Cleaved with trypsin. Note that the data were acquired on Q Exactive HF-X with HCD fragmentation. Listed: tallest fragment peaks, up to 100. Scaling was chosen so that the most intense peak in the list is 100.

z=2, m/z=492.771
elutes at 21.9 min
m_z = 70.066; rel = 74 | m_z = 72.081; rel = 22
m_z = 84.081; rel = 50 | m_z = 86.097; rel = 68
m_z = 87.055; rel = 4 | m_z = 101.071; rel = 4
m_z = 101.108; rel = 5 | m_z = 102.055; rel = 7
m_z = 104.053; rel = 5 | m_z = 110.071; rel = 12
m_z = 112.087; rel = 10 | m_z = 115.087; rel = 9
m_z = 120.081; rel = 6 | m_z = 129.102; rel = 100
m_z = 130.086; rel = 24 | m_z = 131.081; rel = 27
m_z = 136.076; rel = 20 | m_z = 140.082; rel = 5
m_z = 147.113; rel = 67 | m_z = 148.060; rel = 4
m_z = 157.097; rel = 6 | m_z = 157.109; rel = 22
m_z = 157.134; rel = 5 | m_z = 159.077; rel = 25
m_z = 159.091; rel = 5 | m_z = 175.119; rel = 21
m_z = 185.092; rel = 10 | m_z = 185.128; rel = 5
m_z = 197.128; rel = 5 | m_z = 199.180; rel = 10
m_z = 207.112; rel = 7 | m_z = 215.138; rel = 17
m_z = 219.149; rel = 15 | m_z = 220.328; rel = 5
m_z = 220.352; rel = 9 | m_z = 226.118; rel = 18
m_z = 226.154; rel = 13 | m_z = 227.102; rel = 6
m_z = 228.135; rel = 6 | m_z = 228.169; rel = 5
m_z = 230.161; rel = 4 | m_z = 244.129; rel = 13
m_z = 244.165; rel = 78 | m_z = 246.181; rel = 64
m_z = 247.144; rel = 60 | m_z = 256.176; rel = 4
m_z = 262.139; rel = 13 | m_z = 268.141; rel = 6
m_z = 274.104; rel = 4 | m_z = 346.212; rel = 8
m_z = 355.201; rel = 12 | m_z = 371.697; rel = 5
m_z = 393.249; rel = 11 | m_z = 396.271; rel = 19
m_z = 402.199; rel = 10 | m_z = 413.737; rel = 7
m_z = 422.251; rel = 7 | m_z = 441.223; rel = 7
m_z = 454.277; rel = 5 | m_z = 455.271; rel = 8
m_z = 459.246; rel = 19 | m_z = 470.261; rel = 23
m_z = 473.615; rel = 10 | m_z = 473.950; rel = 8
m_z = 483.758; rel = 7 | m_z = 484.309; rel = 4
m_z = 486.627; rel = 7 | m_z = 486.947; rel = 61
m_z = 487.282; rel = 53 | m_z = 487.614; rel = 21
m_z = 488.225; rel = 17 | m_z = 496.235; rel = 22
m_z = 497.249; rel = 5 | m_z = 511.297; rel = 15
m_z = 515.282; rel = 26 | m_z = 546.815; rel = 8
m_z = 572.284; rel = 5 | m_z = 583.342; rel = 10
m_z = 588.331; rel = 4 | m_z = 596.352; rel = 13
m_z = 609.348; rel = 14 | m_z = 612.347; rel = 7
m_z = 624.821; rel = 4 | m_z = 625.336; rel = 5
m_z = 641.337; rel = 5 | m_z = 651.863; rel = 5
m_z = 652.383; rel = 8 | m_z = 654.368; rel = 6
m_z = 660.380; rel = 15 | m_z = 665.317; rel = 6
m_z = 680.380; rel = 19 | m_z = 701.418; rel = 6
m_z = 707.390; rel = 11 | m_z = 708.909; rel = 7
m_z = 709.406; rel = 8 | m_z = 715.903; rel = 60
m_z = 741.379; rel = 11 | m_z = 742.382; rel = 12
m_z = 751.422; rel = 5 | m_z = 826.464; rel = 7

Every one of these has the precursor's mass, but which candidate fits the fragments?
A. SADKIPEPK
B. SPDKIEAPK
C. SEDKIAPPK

The peptide is SADKIPEPK (A).

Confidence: 0.99
Annotation: 70.066 -> immonium P; 84.081 -> immonium K-NH3; 86.097 -> immonium L/I; 101.108 -> immonium K; 102.055 -> immonium E; 129.102 -> y1-H2O; 130.086 -> y1-NH3; 131.081 -> a2; 147.113 -> y1; 159.077 -> b2; 226.154 -> y2-H2O; 244.165 -> y2; 274.104 -> b3; 355.201 -> y3-H2O; 402.199 -> b4; 413.737 -> y7++; 470.261 -> y4; 515.282 -> b5; 583.342 -> y5; 741.379 -> b7; 826.464 -> y7